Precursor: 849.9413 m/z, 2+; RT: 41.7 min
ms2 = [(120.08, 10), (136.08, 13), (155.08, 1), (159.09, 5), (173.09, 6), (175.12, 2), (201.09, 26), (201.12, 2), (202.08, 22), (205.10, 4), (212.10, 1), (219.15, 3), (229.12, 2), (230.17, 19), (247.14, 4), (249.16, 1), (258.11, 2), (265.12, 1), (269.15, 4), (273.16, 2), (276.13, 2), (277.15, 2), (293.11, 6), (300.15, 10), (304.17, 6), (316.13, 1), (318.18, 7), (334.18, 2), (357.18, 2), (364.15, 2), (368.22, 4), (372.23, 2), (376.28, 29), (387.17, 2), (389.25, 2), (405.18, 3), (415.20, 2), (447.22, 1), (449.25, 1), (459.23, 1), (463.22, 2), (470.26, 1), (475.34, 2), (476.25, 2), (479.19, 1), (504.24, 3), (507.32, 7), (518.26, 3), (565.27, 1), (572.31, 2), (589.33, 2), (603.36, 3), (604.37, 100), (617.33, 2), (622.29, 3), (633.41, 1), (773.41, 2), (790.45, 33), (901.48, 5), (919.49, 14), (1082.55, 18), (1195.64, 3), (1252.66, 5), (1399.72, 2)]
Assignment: AEVFGLYEWPMK[+229.1629]
Estimated confidence: confident
Modifications: a TMT 6/10/11-plex tag on K12
Calculated monoisotopic mass: 1697.8690 Da
Precursor error: -0.6 ppm
Intensity explained: 82%
Cleavages seen: 10 of 11
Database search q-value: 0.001
Source protein: TonB-dependent receptor (EU348_15540, A0A411DU58)
Location: 284-295
Precursor neutral mass: 1697.868 Da
Identified fragments:
mz,ion
120.08,imm. F
136.08,imm. Y
159.09,imm. W
173.09,a2
201.09,b2
201.12,int. EV-CO
205.10,int. FG
219.15,int. VF-CO
229.12,int. EV
230.17,cleaved tag
247.14,int. VF
249.16,int. LY-CO
265.12,int. YE-CO
277.15,int. LY
293.11,int. YE
300.15,b3
304.17,int. VFG
316.13,int. EW
318.18,int. FGL
334.18,int. GLY
376.28,y1
447.22,b4
463.22,int. GLYE
476.25,a5
479.19,int. YEW
504.24,b5
507.32,y2
589.33,a6
604.37,y3
617.33,b6
790.45,y4
901.48,y5-H2O
919.49,y5
1082.55,y6
1195.64,y7
1252.66,y8
1399.72,y9

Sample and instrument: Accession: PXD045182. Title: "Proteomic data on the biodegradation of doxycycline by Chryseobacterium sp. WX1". Sample: Chryseobacterium sp. P567. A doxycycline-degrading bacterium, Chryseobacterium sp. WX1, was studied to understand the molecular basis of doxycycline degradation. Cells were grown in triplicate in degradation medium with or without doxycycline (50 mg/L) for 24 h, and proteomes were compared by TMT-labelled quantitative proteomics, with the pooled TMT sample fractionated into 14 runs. Conditions of this sample: strain: WX1; material: cells; time: 24 h; medium: doxycycline degradation medium. The peptides come from proteins digested with trypsin. Recorded with HCD fragmentation (instrument: Orbitrap Exploris 480).